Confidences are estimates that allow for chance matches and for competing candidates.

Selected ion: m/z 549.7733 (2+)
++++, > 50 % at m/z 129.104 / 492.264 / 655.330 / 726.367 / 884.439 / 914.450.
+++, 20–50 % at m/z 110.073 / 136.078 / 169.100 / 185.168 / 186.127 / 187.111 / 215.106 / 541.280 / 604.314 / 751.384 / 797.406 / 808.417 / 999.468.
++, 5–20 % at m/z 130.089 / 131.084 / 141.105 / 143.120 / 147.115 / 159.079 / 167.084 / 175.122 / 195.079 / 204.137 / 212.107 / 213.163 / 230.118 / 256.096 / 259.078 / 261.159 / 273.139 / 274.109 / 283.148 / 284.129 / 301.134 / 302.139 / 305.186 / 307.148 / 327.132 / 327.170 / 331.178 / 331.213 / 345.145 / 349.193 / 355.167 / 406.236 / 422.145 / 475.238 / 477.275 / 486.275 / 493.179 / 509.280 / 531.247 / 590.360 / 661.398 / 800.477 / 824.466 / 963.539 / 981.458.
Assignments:
175.12	y1 +R
492.26	y4 +PGY
655.33	y5 +Y
726.37	y6 +A
797.41	y7 +A
884.44	y8 +S
999.47	y9 +D
215.11	b2 +VD
302.14	b3 +S
475.24	y4-NH3
981.46	y9-H2O
284.13	b3-H2O
355.17	b4-H2O
187.11	a2
212.11	internal SAA-H2O
230.12	internal SAA
256.10	internal DSA-H2O
274.11	internal DSA
345.15	internal DSAA
136.08	Imm-Y
Top hit: VDSAAYPGYR (very strong, 99%)
Formula: C49H71N13O16; Calculated monoisotopic mass: 1097.5142 Da; Precursor mass error: +16.3 ppm; Intensity explained: 44%; Protein: Biotin carboxylase (accC, A0A2X0Q9Z0); Species: Brochothrix thermosphacta
Looks chimeric with: GKYFGTDGVR (2+, m/z 550.29): b2 186.13, y3 331.21, b3 349.19, y6 604.31, y7 751.38, y8 914.45

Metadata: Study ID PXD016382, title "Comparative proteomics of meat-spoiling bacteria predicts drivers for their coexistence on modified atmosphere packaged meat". Protease used: trypsin. The instrument in this experiment was Q Exactive HF-X; ions were fragmented by HCD.